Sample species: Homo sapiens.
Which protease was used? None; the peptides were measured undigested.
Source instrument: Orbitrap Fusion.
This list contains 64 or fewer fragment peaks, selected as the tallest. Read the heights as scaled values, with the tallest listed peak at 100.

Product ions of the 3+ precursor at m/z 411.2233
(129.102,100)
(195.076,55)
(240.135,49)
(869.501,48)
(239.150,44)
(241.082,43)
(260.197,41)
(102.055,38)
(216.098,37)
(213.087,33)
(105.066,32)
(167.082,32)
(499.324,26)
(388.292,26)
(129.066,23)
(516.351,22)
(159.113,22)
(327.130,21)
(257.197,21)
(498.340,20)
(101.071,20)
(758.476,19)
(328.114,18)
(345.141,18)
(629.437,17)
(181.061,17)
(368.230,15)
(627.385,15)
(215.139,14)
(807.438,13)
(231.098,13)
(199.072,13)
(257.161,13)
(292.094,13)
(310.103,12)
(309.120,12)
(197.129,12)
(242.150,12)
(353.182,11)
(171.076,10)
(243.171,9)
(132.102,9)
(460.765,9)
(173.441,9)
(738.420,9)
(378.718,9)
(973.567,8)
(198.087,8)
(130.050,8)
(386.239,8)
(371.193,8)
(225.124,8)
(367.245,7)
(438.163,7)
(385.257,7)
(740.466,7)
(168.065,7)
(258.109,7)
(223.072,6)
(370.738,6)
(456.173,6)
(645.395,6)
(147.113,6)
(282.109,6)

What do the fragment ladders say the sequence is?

The neutral mass calculated from the precursor m/z 411.2233 and charge 3+ is 1230.648 Da.

From a start of water plus a proton (19.018), the y ions read from the C-terminal end:
y1 132.102: +113.084 = L/I
y2 260.197: +128.095 = K
y3 388.292: +128.095 = K
y4 516.351: +128.059 = Q
y5 629.437: +113.086 = L/I
y6 758.476: +129.039 = E
y8 973.567: +215.091 = possibly N + T, or Q + S
End of the y ladder to MH+: 258.09 = possibly E + E

The steps fix <gap 258.09><gap 215.091>ELQKKL, where a mass stands for residues that they leave open. Read L as L or I.

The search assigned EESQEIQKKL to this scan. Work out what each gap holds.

- EE: calculated 258.085, observed 258.09
- SQ: calculated 215.091, observed 215.091
Total: 1230.646 Da calculated, 1230.648 Da from the precursor.

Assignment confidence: 99%
What each peak is: 101.071 = immonium Q, 102.055 = a1, 132.102 = y1, 231.098 = a2, 241.082 = b2-H2O, 243.171 = y2-NH3, 260.197 = y2, 327.130 = ESQ-H2O internal, 328.114 = b3-H2O, 345.141 = ESQ internal, 353.182 = QEI-H2O internal, 370.738 = y6-H2O++, 371.193 = QEI internal, 385.257 = QKK internal, 388.292 = y3, 456.173 = b4-H2O, 498.340 = y4-H2O, 499.324 = y4-NH3, 516.351 = y4, 629.437 = y5, 740.466 = y6-H2O, 758.476 = y6, 869.501 = y7-NH3, 973.567 = y8